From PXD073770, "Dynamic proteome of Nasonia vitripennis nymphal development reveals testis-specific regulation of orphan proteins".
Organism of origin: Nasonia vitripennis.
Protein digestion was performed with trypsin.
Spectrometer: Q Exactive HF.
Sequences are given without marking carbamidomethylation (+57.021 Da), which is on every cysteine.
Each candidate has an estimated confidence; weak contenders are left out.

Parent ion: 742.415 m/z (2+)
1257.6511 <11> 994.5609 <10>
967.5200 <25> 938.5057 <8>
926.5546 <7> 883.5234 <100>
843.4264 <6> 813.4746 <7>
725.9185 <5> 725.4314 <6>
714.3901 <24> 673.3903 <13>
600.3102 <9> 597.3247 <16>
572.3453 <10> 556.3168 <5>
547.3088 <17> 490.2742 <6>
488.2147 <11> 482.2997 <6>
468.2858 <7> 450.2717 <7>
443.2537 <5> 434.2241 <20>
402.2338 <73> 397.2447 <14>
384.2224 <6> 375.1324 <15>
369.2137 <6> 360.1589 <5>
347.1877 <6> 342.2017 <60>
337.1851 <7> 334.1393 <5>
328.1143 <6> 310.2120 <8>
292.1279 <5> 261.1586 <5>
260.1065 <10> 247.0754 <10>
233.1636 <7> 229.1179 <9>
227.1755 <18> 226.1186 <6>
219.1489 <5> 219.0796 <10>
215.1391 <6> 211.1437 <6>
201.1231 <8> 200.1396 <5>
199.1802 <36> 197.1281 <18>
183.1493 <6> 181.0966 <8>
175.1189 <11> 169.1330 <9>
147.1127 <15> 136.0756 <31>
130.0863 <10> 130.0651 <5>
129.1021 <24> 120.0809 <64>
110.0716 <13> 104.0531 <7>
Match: LLDMQPITGLPGTK
Estimated confidence: almost certain, 99%
Modifications: none
Formula: C66H114N16O20S
Share of listed intensity explained: 57%
Bonds covered: 7 of 13
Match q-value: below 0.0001
Protein: Cytochrome c oxidase subunit 4 (100117406, A0A7M7QN29)
Residues: 153-166
Species: Nasonia vitripennis
Precursor neutral mass: 1482.815 Da
Stretches of unproven order: M4-Q5, P6-I7, G9-L10, P11-T13
Marked peaks:
mz,ion
147.11,y1
402.23,y4
572.35,y6
673.39,y7
883.52,y9
1257.65,y12
227.18,b2
342.20,b3
129.10,y1-18
130.09,y1-17
384.22,y4-18
994.56,y10-17
199.18,a2
183.15,internal PI-28
197.13,internal IT-18
201.12,internal LD-28
211.14,internal PI
215.14,internal IT
219.08,internal DM-28
226.12,internal QP
229.12,internal LD
247.08,internal DM
260.11,internal MQ
360.16,internal LDM
369.21,internal PITG
375.13,internal DMQ
482.30,internal PITGL
488.21,internal LDMQ
104.05,imm. M